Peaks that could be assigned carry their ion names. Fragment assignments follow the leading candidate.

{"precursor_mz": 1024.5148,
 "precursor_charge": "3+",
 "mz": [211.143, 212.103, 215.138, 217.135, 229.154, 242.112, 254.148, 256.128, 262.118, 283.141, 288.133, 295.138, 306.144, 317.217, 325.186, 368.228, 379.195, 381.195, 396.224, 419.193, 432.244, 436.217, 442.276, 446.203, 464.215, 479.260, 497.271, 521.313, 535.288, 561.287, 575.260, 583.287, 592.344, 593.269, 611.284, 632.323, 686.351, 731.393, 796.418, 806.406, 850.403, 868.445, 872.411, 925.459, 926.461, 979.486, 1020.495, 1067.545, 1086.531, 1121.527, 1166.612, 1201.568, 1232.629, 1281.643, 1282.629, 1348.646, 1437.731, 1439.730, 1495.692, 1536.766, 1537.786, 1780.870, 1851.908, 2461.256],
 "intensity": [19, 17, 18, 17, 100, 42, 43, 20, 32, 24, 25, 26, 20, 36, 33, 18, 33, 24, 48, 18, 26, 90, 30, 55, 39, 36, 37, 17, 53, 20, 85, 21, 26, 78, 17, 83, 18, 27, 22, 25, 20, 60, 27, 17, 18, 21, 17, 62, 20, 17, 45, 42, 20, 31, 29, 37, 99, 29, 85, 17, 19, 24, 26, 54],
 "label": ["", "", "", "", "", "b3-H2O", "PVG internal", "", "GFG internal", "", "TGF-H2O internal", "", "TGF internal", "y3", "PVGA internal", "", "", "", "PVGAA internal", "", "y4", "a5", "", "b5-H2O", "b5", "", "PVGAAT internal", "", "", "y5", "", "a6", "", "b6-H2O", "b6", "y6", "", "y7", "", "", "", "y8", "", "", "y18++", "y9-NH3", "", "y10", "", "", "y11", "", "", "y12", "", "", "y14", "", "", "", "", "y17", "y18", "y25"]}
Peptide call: TTGFGFPVGAATLADEVGVDVAQHVAEDLGK - 90%
Mods: none; Calculated monoisotopic mass: 3070.5247 Da; Precursor mass error: -0.7 ppm; Explained intensity: 54%; Backbone bonds with an ion: 14 of 30; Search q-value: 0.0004; Taxon: Mus musculus; Precursor neutral mass: 3070.523 Da; Peptide ends: one end was not made by the enzyme; Order not shown by the fragments: T1-G5, P7-L13, D15-V17, G18-V19, A22-Q23, L29-K31

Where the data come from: Source species: Mus musculus. Sample conditions: strain: C57BL/6J; material: testis; time: 8 weeks of age; extract: calmodulin immunoprecipitation eluate. The proteins were cleaved with trypsin. Source instrument: Q Exactive HF. Fragments with a clear isotope pattern were recalculated as singly charged ions.